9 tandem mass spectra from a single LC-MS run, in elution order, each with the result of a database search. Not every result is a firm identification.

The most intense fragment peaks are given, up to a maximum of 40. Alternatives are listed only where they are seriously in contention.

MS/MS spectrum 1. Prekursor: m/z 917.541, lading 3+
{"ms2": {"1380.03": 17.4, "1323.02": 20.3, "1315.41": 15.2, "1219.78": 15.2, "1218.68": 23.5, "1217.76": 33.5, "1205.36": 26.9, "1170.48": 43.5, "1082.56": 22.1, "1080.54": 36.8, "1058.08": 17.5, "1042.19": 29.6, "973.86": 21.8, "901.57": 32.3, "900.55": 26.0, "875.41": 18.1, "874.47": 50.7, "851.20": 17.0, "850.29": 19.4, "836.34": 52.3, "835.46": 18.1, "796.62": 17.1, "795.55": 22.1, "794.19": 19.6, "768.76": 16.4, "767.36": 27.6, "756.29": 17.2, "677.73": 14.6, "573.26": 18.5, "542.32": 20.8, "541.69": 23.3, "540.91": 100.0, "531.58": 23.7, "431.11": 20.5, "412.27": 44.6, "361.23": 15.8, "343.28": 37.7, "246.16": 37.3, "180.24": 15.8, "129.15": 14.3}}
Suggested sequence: KDVPVKKPAGPSISKPAAKPAAAGAPPAK isolated at M+1
Confidence: 85%
Source protein: Myosin light chain 6B (MYL6B, P14649)
Peak identities:
m/z 412.27: y4
m/z 1217.76: y14
m/z 1042.19: y23++
m/z 836.34: y27+++
m/z 343.28: b3 +KDV
m/z 795.55: b7
m/z 767.36: b15++
m/z 129.15: y1-H2O
m/z 874.47: y28+++ or b8-H2O
m/z 1218.68: y14 isotope

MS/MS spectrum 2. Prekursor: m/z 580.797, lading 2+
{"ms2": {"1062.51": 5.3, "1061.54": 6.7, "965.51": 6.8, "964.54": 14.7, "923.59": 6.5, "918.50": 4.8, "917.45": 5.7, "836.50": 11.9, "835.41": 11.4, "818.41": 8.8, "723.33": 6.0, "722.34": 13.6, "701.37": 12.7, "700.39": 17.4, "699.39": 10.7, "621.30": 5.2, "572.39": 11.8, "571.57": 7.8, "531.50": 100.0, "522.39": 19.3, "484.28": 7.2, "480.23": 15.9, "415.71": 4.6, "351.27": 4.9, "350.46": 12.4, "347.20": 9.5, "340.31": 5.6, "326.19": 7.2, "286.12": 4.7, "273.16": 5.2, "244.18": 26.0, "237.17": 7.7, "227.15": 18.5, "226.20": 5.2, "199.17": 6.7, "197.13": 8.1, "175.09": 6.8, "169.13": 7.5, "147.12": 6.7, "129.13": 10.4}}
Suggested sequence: VPEITHHCPK
Confidence: 90%
Source protein: Cell division control protein 42 homolog (CDC42, P60953)
Peak identities:
m/z 147.12: y1 +K
m/z 244.18: y2 +P
m/z 347.20: y3 +C
m/z 484.28: y4 +H
m/z 621.30: y5 +H
m/z 722.34: y6 +T
m/z 835.41: y7 +I
m/z 964.54: y8 +E
m/z 1061.54: y9 +P
m/z 531.50: y9++
m/z 197.13: b2 +VP
m/z 326.19: b3 +E
m/z 917.45: b8
m/z 129.13: y1-H2O
m/z 226.20: y2-H2O
m/z 227.15: y2-NH3
m/z 818.41: y7-NH3
m/z 169.13: a2
m/z 522.39: b5-H2O or y9-H2O++
m/z 723.33: y6 isotope
m/z 965.51: y8 isotope
m/z 1062.51: y9 isotope

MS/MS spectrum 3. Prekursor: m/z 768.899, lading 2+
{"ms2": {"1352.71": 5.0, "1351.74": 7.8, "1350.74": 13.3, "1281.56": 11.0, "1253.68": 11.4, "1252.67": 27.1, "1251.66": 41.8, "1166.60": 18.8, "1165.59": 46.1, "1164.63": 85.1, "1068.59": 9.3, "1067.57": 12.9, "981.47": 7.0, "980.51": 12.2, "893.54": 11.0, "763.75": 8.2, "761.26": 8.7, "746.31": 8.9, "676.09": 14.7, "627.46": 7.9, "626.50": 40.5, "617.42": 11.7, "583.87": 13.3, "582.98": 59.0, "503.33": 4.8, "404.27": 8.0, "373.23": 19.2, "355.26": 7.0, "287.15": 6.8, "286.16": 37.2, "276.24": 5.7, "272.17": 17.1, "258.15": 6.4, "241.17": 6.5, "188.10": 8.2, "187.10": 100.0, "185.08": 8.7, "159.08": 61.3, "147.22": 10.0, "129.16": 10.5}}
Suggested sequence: SVVSPSSFENVKEK
Confidence: 99%
Source protein: Cell division control protein 42 homolog (CDC42, P60953); Specificity: one end was not made by the enzyme
Peak identities:
m/z 147.22: y1 +K
m/z 276.24: y2 +E
m/z 404.27: y3 +K
m/z 503.33: y4 +V
m/z 617.42: y5 +N
m/z 746.31: y6 +E
m/z 893.54: y7 +F
m/z 980.51: y8 +S
m/z 1067.57: y9 +S
m/z 1164.63: y10 +P
m/z 582.98: y10++
m/z 1251.66: y11 +S
m/z 626.50: y11++
m/z 1350.74: y12 +V
m/z 676.09: y12++
m/z 187.10: b2 +SV
m/z 286.16: b3 +V
m/z 373.23: b4 +S
m/z 129.16: y1-H2O
m/z 355.26: b4-H2O
m/z 159.08: a2
m/z 981.47: y8 isotope
m/z 1068.59: y9 isotope
m/z 1165.59: y10 isotope
m/z 1252.67: y11 isotope
m/z 1351.74: y12 isotope

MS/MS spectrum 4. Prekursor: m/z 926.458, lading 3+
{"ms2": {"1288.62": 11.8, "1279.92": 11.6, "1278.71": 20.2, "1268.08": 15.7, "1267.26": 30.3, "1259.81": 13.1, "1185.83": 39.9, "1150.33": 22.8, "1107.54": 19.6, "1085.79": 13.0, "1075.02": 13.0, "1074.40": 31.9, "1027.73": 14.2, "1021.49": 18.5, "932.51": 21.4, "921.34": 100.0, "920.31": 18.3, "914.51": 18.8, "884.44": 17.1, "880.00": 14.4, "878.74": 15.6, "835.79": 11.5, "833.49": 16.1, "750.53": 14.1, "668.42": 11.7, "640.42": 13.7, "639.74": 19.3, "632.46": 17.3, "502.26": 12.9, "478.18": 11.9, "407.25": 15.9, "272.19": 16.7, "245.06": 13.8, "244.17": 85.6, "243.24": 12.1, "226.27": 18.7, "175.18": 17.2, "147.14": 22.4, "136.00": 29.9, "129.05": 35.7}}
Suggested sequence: KEGGQYGLVAACAAGGQGHAMIVEAYPK isolated at M+1
Confidence: 90%
Source protein: Trifunctional enzyme subunit beta, mitochondrial (HADHB, P55084)
Peak identities:
m/z 147.14: y1 +K
m/z 244.17: y2 +P
m/z 407.25: y3 +Y
m/z 478.18: y4 +A
m/z 1021.49: y9
m/z 833.49: b8
m/z 932.51: b9 +V
m/z 502.26: b10++ +A
m/z 1074.40: b11 +A
m/z 1085.79: b23++
m/z 1150.33: b24++ +E
m/z 1185.83: b25++ +A
m/z 1267.26: b26++ +Y
m/z 129.05: y1-H2O
m/z 878.74: b19++ or y18-H2O++
m/z 920.31: prec-H2O+++
m/z 136.00: Y immonium

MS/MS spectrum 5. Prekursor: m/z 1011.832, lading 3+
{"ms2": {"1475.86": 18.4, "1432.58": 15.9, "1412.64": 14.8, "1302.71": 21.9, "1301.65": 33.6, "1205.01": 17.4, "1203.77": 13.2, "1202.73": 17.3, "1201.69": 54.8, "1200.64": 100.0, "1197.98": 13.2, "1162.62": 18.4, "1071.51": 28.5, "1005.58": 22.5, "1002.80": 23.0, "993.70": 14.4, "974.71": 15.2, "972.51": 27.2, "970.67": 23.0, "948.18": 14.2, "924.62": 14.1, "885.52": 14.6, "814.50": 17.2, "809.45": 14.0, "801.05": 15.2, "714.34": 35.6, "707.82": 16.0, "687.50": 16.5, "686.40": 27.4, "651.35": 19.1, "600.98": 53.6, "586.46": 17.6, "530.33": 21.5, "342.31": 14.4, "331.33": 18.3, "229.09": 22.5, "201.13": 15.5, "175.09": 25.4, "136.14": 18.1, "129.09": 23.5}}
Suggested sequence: FSHQTLQQTPMISTMTPMSAQGVQAGVR isolated at M+1
Confidence: 99%
Source protein: Mediator of RNA polymerase II transcription subunit 12 (MED12, Q93074)
Peak identities:
m/z 175.09: y1 +R
m/z 331.33: y3 +GV
m/z 530.33: y5 +QA
m/z 686.40: y7 +GV
m/z 814.50: y8 +Q
m/z 885.52: y9 +A
m/z 972.51: y10 +S
m/z 1200.64: y12 +PM
m/z 600.98: y12++
m/z 1301.65: y13 +T
m/z 651.35: y13++
m/z 1432.58: y14 +M
m/z 714.34: b6
m/z 1071.51: b9 +QQT
m/z 1412.64: b12 +PMI
m/z 801.05: b14++ +ST
m/z 707.82: y14-H2O++
m/z 1005.58: prec-H2O+++
m/z 1201.69: y12 isotope
m/z 1302.71: y13 isotope

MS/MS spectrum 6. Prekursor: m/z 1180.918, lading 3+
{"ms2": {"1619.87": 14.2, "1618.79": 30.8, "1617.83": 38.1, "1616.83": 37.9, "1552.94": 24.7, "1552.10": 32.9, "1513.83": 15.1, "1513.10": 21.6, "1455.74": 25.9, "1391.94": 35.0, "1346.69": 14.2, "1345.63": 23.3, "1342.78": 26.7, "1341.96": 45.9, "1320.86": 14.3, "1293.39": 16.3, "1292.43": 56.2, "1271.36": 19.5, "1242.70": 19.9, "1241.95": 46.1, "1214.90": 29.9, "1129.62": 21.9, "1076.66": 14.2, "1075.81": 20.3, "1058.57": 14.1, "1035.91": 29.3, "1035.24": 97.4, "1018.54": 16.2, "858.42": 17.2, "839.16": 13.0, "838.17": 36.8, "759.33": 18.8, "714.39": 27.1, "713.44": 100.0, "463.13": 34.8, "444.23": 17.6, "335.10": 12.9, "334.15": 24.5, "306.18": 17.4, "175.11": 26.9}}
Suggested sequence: unidentified

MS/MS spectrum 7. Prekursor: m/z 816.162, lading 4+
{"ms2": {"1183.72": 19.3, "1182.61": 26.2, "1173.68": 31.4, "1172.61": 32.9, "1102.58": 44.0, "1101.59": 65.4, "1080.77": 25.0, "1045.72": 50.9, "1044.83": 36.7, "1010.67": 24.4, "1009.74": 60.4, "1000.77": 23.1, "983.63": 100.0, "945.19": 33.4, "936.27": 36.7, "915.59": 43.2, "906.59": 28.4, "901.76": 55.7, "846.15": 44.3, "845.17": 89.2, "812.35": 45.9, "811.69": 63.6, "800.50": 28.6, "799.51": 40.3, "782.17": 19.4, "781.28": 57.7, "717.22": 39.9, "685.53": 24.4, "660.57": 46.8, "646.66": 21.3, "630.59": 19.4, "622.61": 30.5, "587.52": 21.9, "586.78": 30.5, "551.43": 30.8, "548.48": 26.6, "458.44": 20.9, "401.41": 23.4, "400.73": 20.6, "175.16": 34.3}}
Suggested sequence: RVEELGDLAQAHIQQLSEAAGEDDHFLIR isolated at M+1
Confidence: 65%
Next best: RVEELGDLAQ[Deamidated]AHIQQLSEAAGEDDHFLIR (10%); RVEELGDLAQAHIQ[Deamidated]QLSEAAGEDDHFLIR (10%)
Source protein: RAB7A-interacting MON1-CCZ1 complex subunit 1 (RIMOC1, A6NDU8)
Peak identities (best match):
m/z 175.16: y1 +R
m/z 401.41: y3 +LI
m/z 548.48: y4 +F
m/z 685.53: y5 +H
m/z 800.50: y6 +D
m/z 915.59: y7 +D
m/z 458.44: y7++
m/z 1101.59: y9 +GE
m/z 551.43: y9++
m/z 1172.61: y10 +A
m/z 622.61: y11++ +A
m/z 799.51: b7
m/z 983.63: b9 +LA
m/z 1182.61: b11 +QA
m/z 660.57: b12++ +H
m/z 717.22: b13++ +I
m/z 781.28: b14++ +Q
m/z 845.17: b15++ +Q
m/z 901.76: b16++ +L
m/z 945.19: b17++ +S
m/z 630.59: b17+++
m/z 1009.74: b18++ +E
m/z 1080.77: b20++ +AA
m/z 1000.77: b18-H2O++
m/z 811.69: prec-H2O++++
m/z 1102.58: y9 isotope
m/z 1183.72: b11 isotope

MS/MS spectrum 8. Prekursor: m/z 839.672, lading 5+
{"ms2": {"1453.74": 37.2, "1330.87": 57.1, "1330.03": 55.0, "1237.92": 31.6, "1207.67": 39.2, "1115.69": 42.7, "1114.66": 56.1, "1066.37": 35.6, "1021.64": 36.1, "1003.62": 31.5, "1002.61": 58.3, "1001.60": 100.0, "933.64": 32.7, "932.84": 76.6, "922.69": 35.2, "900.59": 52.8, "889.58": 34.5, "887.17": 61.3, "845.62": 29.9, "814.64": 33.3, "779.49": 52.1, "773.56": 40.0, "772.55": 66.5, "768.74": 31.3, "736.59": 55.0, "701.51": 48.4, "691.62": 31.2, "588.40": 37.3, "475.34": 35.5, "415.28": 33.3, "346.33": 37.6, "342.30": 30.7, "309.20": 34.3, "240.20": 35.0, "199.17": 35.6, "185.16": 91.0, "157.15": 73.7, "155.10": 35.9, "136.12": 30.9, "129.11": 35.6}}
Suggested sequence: LAETLAQIYLGKPSRPPHLLLECNPGPGILTQALLEAGAK isolated at M+1
Confidence: 85%
Source protein: Dimethyladenosine transferase 2, mitochondrial (TFB2M, Q9H5Q4)
Peak identities:
m/z 346.33: y4
m/z 475.34: y5 +E
m/z 588.40: y6 +L
m/z 701.51: y7 +L
m/z 772.55: y8 +A
m/z 900.59: y9 +Q
m/z 1001.60: y10 +T
m/z 1114.66: y11 +L
m/z 691.62: y14++ +PGI
m/z 768.74: y16++ +PG
m/z 932.84: y27+++
m/z 185.16: b2 +LA
m/z 415.28: b4 +ET
m/z 814.64: b22+++
m/z 1330.03: b24++ +CN
m/z 887.17: b24+++
m/z 845.62: y25-H2O+++
m/z 157.15: a2
m/z 136.12: Y immonium
m/z 773.56: y8 isotope
m/z 1002.61: y10 isotope
m/z 1115.69: y11 isotope

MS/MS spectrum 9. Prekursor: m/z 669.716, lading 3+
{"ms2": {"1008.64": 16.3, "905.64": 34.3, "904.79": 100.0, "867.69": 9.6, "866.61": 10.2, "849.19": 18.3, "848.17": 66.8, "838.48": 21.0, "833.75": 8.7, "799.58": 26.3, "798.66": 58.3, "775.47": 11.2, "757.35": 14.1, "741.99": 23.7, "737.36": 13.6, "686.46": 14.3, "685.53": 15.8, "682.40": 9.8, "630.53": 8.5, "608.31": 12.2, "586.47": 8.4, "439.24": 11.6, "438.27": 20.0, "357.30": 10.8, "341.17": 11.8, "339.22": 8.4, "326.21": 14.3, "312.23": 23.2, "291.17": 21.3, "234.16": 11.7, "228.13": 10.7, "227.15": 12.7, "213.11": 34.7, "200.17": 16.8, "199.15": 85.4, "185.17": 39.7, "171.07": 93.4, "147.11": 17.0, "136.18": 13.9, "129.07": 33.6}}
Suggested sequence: VVIVLIDALRDDFVFGSK isolated at M+1
Confidence: 99%
Source protein: GPI ethanolamine phosphate transferase 2, catalytic subunit (PIGG, Q5H8A4)
Peak identities:
m/z 147.11: y1 +K
m/z 234.16: y2 +S
m/z 291.17: y3 +G
m/z 438.27: y4 +F
m/z 685.53: y12++
m/z 741.99: y13++ +I
m/z 798.66: y14++ +L
m/z 848.17: y15++ +V
m/z 904.79: y16++ +I
m/z 199.15: b2 +VV
m/z 312.23: b3 +I
m/z 129.07: y1-H2O
m/z 171.07: a2

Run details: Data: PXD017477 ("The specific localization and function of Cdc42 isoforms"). Sampled organism(s): Homo sapiens. Sample conditions: strain: HEK; material: cell lysate; extract: GFP-Trap immunoprecipitation, on-bead trypsin/LysC digest; time: 2 days after transfection. Protein digestion was performed with trypsin. Mass spectrometer Orbitrap Fusion, fragmentation HCD. MS2 resolution: low (0.5 m/z tolerance).